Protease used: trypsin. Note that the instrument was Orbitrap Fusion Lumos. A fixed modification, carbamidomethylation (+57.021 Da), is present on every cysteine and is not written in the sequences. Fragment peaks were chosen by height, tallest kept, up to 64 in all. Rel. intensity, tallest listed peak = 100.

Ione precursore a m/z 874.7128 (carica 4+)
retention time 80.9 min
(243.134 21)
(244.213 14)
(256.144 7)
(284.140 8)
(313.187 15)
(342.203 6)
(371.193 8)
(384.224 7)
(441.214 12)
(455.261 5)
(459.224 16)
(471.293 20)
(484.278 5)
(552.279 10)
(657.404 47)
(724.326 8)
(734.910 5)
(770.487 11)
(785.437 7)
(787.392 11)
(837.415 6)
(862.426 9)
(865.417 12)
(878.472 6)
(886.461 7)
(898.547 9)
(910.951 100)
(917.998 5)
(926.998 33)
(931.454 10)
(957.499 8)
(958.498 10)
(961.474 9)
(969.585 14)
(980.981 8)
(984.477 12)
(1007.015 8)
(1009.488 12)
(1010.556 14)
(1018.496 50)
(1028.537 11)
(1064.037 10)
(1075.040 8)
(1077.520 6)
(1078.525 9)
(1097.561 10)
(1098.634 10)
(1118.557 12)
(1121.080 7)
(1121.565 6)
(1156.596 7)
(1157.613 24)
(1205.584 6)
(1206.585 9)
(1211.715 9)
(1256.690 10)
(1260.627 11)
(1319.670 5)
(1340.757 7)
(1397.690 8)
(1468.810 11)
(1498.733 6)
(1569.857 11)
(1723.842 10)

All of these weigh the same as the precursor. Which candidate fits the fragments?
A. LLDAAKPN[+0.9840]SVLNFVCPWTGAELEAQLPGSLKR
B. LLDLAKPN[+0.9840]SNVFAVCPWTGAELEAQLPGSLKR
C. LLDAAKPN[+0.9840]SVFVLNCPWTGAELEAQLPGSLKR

C, namely LLDAAKPN[+0.9840]SVFVLNCPWTGAELEAQLPGSLKR. Number of matched b and y ions: 19 for A, 16 for B and 21 for C.

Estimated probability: 90%
Assignments: 657.40 [y6]; 927.00 [y17(2+)]; 1157.61 [b11]; 313.19 [int. AQL]; 1010.56 [b10]; 969.59 [y9]; 770.49 [y7]; 1569.86 [y15]; 1028.54 [y28(3+)]; 1468.81 [y14]; 1098.63 [y10]; 1256.69 [b12]; 1064.04 [y19(2+)]; 1211.72 [y11]; 898.55 [y8]; 371.19 [int. LDAA]; 1007.02 [y18(2+)]; 1340.76 [y12]; 785.44 [y15(2+)]; 878.47 [y16(2+)]; 342.20 [b3]; 918.00 [y17-H2O(2+)]; 734.91 [y14(2+)]; 484.28 [b5]